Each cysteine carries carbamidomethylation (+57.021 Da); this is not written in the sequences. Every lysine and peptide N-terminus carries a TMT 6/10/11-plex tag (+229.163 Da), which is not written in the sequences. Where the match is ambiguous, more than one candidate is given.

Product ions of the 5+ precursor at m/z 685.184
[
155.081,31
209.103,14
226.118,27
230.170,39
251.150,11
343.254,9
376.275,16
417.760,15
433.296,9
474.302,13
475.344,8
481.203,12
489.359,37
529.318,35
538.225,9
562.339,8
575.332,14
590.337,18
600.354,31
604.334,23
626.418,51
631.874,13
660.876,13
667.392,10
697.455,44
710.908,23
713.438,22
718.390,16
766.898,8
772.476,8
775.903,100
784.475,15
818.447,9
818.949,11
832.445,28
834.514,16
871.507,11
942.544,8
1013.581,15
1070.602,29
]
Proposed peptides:
- IADALASAAGHLDDLPGALSALSDLHAHKL (prob. 0.99)
Mods: only the fixed ones; Calculated mass: 3420.8771 Da; Bonds covered: 23 of 29; Protein's organism: Mus musculus; Precursor neutral mass: 3420.884 Da; Termini: one end was not made by the enzyme
Peak annotations: 489.359 y2 | 626.418 y3 | 697.455 y4 | 834.514 y5 | 417.760 y5++ | 474.302 y6++ | 575.332 y8++ | 631.874 y9++ | 667.392 y10++ | 710.908 y11++ | 343.254 b1 | 529.318 b3 | 600.354 b4 | 713.438 b5 | 784.475 b6 | 871.507 b7 | 942.544 b8 | 1013.581 b9 | 1070.602 b10 | 604.334 b11++ | 660.876 b12++ | 718.390 b13++ | 775.903 b14++ | 832.445 b15++ | 766.898 b14-H2O++ | 155.081 int(PG) | 209.103 int(HA) | 226.118 int(PGA) | 251.150 int(HL) | 481.203 int(HLDD) | 230.170 intact tag

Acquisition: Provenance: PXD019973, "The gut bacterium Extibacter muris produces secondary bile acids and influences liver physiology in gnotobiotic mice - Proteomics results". Sample organism: Mus musculus. The sample was digested using trypsin. The spectra were recorded on Q Exactive HF.